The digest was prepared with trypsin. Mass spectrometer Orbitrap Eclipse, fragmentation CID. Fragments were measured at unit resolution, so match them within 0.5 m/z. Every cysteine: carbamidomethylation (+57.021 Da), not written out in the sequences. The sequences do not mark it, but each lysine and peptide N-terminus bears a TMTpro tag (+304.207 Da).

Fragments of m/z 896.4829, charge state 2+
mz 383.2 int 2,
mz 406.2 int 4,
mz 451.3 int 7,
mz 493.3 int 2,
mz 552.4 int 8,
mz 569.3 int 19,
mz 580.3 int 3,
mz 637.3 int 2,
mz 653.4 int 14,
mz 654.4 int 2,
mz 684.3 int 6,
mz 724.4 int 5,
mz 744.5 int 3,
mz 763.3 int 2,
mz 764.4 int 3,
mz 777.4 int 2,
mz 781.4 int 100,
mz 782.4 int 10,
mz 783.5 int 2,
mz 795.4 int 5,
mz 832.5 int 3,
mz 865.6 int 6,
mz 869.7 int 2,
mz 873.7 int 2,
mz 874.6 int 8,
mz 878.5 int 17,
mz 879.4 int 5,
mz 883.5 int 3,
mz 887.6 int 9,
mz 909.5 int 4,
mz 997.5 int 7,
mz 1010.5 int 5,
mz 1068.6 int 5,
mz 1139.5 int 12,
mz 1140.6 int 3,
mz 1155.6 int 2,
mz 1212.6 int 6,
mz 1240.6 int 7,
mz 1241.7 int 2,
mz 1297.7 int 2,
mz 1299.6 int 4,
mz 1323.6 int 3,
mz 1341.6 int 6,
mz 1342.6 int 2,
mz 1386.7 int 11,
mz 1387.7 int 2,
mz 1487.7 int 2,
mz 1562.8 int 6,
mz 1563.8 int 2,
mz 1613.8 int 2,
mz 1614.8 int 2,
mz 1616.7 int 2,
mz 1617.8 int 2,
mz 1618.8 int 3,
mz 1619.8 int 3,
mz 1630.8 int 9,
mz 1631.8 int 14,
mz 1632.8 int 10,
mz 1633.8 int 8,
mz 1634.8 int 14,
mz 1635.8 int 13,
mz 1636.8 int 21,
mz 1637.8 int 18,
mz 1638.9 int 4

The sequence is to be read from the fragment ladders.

The precursor has m/z 896.4829 and charge 2+, which gives a neutral mass of 1790.951 Da.

y-ion series, C-terminus onward, starting at 19.018 (water plus a proton):
y1 451.3: +432.3 = K(+304.21)
y3 653.4: +202.1 = possibly A + M, or D + S, or T + T
y4 782.4: +129.0 = E
y5 883.5: +101.1 = T
y6 997.5: +114.0 = N
y7 1068.6: +71.1 = A
y8 1155.6: +87.0 = S
y10 1299.6: +144.0 = possibly G + S
y11 1386.7: +87.1 = S
Spacing between the final y ion and MH+: 405.3 = T with the terminal +304.21

In the b series, reading runs from the N-terminus and begins at a proton (1.007):
b1 406.2: +405.2 = T with the terminal +304.21
b2 493.3: +87.1 = S
b3 580.3: +87.0 = S
b4 637.3: +57.0 = G
b5 724.4: +87.1 = S
b6 795.4: +71.0 = A
b7 909.5: +114.1 = N
b8 1010.5: +101.0 = T
b9 1139.5: +129.0 = E
b10 1240.6: +101.1 = T
b11 1341.6: +101.0 = T
The last b ion falls 432.3 short of MH+ minus water, which corresponds to K(+304.21)

The matching sequence is TSSGSANTETTK, which has a calculated mass of 1790.951 Da.

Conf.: very strong
What each peak is:
- b1, 406.2
- y1, 451.3
- b2, 493.3
- y8-H2O²⁺, 569.3
- b3, 580.3
- b4, 637.3
- y3, 653.4
- y3 M+1, 654.4
- b5, 724.4
- y4-H2O, 764.4
- b6-H2O, 777.4
- y4, 782.4
- y4 M+1, 783.5
- b6, 795.4
- y5, 883.5
- precursor-H2O²⁺, 887.6
- b7, 909.5
- y6, 997.5
- b8, 1010.5
- y7, 1068.6
- b9, 1139.5
- b9 M+1, 1140.6
- y8, 1155.6
- b10, 1240.6
- b10 M+1, 1241.7
- y10, 1299.6
- b11-H2O, 1323.6
- b11, 1341.6
- b11 M+1, 1342.6
- y11, 1386.7
- y11 M+1, 1387.7